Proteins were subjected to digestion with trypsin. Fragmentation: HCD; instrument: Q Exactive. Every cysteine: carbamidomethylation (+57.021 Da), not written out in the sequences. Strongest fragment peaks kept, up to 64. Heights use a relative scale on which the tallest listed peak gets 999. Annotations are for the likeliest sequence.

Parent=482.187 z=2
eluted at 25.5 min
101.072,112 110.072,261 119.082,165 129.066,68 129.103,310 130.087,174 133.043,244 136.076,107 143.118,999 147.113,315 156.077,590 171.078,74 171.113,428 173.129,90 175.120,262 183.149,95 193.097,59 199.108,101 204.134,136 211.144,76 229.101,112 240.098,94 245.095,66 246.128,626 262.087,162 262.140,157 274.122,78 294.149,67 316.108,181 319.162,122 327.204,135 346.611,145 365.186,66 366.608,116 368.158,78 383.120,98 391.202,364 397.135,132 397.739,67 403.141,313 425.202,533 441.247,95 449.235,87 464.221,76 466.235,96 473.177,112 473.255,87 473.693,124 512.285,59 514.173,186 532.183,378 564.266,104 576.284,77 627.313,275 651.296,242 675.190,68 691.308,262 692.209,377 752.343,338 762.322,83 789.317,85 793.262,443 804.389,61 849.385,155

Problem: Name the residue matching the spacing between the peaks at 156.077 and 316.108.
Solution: The residue matching the gap of 160.031 is cysteine (C) with carbamidomethylation, residue mass 160.031.

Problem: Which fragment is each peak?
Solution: y1 +H at 156.077; y2 +C at 316.108; y3 +S at 403.141; y4 +E at 532.183; y5 +C at 692.209; y5^2+ at 346.611; y6 +T at 793.262; y6^2+ at 397.135; b2 +GL at 171.113; y4-18 at 514.173; a2 at 143.118; Imm-H at 110.072; Imm-C(cam) at 133.043

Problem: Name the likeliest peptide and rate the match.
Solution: GLTCESCH, secure, 99%

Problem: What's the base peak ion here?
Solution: mz=143.118; ion=a2; description=the first 2 residues (GL), charge 1+, minus CO

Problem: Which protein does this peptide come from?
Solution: Metastasis-associated protein MTA2 (MTA2, O94776, Homo sapiens), residues 364 to 371 (other genes whose proteins hold it: 10).

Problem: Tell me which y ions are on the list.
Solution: y1, y2, y3, y4, y5 and y6.